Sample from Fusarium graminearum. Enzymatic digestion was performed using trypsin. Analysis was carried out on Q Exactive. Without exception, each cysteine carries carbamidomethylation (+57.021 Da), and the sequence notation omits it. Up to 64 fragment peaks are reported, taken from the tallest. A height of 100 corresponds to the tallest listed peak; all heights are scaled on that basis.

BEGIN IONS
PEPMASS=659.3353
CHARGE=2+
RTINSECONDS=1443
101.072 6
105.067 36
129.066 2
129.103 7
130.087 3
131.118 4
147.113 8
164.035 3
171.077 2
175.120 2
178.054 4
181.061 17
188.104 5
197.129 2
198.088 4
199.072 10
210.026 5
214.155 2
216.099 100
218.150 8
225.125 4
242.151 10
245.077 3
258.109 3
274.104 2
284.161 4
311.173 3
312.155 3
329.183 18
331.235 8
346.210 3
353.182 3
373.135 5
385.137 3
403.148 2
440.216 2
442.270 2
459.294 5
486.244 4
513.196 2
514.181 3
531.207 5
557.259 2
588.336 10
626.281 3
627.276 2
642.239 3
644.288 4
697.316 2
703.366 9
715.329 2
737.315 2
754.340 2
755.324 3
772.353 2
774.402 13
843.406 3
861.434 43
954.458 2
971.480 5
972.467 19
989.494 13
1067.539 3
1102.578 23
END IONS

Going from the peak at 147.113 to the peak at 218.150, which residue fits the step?
The residue matching the gap of 71.037 is alanine (A), residue mass 71.037.

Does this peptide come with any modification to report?
Nope.

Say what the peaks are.
immonium Q = 101.072, y_1-H2O = 129.103, y_1-NH3 = 130.087, y_1 = 147.113, a_2 = 188.104, b_2-H2O = 198.088, b_2-NH3 = 199.072, internal QL-CO = 214.155, b_2 = 216.099, y_2 = 218.150, internal QL = 242.151, internal DE = 245.077, internal EQ = 258.109, internal SAD = 274.104, b_3-H2O = 311.173, b_3-NH3 = 312.155, b_3 = 329.183, y_3 = 331.235, internal DEQ = 373.135, internal SADE = 403.148, b_4-NH3 = 440.216, y_4-NH3 = 442.270, y_4 = 459.294, y_9-H2O++ = 486.244, y_5 = 588.336, y_6 = 703.366, y_7 = 774.402, y_8 = 861.434, y_9-H2O = 971.480, y_9-NH3 = 972.467, y_9 = 989.494, y_10 = 1102.578

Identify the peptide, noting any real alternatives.
SQLQSADEQLAK
Confidence: very high